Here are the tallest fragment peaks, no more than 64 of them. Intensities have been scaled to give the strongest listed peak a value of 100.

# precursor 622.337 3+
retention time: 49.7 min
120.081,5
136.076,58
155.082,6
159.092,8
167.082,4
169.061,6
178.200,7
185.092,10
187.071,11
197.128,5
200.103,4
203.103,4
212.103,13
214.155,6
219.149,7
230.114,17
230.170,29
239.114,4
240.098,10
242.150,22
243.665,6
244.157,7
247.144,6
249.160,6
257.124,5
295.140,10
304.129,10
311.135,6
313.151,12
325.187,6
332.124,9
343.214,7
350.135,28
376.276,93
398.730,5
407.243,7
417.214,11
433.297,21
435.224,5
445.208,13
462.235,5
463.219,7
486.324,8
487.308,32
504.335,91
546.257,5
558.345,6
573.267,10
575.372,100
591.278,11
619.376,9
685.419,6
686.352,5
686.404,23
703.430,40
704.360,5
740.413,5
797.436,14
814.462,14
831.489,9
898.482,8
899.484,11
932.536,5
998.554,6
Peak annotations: 376.276 -> y1; 504.335 -> y2; 575.372 -> y3; 703.430 -> y4; 831.489 -> y5; 932.536 -> y6; 187.071 -> b2; 350.135 -> b3; 463.219 -> b4; 591.278 -> b5; 704.360 -> b6; 486.324 -> y2-H2O; 487.308 -> y2-NH3; 244.157 -> y2-NH3++; 558.345 -> y3-NH3; 685.419 -> y4-H2O; 686.404 -> y4-NH3; 814.462 -> y5-NH3; 169.061 -> b2-H2O; 332.124 -> b3-H2O; 445.208 -> b4-H2O; 573.267 -> b5-H2O; 686.352 -> b6-H2O; 435.224 -> a4; 185.092 -> TT-H2O internal; 200.103 -> QA internal; 203.103 -> TT internal; 212.103 -> TQ-H2O internal; 214.155 -> LQ-CO internal; 230.114 -> TQ internal; 242.150 -> LQ internal; 257.124 -> QQ internal; 462.235 -> GYLQ internal; 136.076 -> immonium Y; 230.170 -> intact tag
ID: EGYLQIGATTQQAQK(tmt) (near certain, 99%)
Formula: C78[13C]4H134N21[15N]O27; Theoretical neutral mass: 1863.9893 Da; Backbone bonds with an ion: 11 of 14; Taxon: Mus musculus; Measured neutral mass: 1863.989 Da

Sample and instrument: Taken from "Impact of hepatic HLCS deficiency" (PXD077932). The sample under study is from Mus musculus. The sample was digested using trypsin. Instrument: Orbitrap Fusion Lumos (fragmentation by HCD).